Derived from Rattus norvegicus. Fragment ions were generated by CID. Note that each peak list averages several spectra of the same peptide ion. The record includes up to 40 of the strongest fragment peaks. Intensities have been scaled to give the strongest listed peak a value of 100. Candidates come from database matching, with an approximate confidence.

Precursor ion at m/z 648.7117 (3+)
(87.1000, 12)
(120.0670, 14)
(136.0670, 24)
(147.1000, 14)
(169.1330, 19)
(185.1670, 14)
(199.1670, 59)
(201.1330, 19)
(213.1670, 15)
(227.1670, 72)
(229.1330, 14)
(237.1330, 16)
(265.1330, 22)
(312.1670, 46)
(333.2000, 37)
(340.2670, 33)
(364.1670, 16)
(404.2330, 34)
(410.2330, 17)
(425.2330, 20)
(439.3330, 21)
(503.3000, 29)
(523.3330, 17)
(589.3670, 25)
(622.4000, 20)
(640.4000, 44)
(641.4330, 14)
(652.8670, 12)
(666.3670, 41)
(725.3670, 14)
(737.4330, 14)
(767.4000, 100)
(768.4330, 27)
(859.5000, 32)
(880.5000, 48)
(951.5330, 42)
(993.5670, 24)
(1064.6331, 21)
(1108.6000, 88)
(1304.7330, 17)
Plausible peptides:
#1 LLIVSNPVDILTYVAWK: moderate, 80%
#2 IIIVSNPVDILTYVAWK: very low, 15%
Fragment ions (first sequence): 333.2000 -> y(2) | 404.2330 -> y(3) | 503.3000 -> y(4) | 666.3670 -> y(5) | 767.4000 -> y(6) | 880.5000 -> y(7) | 993.5670 -> y(8) | 1108.6000 -> y(9) | 1304.7330 -> y(11) | 652.8670 -> y(11)(2+) | 859.5000 -> y(15)(2+) | 227.1670 -> b(2) | 340.2670 -> b(3) | 439.3330 -> b(4) | 640.4000 -> b(6) | 737.4330 -> b(7) | 951.5330 -> b(9) | 1064.6331 -> b(10) | 622.4000 -> b(6)-H2O